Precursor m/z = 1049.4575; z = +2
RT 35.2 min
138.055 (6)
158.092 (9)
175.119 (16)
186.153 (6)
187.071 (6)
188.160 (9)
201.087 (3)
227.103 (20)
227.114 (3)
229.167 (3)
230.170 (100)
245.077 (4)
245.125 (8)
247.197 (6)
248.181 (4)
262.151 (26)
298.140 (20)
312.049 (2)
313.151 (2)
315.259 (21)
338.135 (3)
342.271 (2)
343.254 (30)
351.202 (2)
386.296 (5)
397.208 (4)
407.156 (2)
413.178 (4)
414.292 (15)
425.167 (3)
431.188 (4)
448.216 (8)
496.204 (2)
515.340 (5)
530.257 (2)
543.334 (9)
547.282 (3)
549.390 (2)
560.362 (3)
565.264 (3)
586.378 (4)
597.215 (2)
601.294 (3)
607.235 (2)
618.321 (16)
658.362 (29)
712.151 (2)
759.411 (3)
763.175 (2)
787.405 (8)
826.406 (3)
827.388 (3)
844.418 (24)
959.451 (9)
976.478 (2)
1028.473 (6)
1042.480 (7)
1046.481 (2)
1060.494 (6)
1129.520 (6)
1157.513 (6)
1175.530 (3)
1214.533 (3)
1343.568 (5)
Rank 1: (tmt)-LAEDEGDSEPEAVGQS(ph)R
Probability correct: 0.45
Lower-ranked matches: (tmt)-LAEDEGDS(ph)EPEAVGQSR [0.45]
Species: Homo sapiens | Observed mass: 2096.900 Da
Marked peaks for the first candidate: 175.119 (y1), 343.254 (b1), 414.292 (b2), 543.334 (b3), 658.362 (b4), 787.405 (b5), 844.418 (b6), 959.451 (b7), 1046.481 (b8), 1175.530 (b9), 158.092 (y1-17), 1028.473 (b8-18), 1157.513 (b9-18), 315.259 (a1), 386.296 (a2), 515.340 (a3), 759.411 (a5), 298.140 (PEA internal), 397.208 (PEAV internal), 230.170 (intact tag)

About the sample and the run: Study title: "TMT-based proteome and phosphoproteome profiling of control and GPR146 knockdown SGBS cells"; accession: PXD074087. Derived from Homo sapiens. For digestion, trypsin was used. MS2 spectra: HCD, acquired on Orbitrap Fusion Lumos.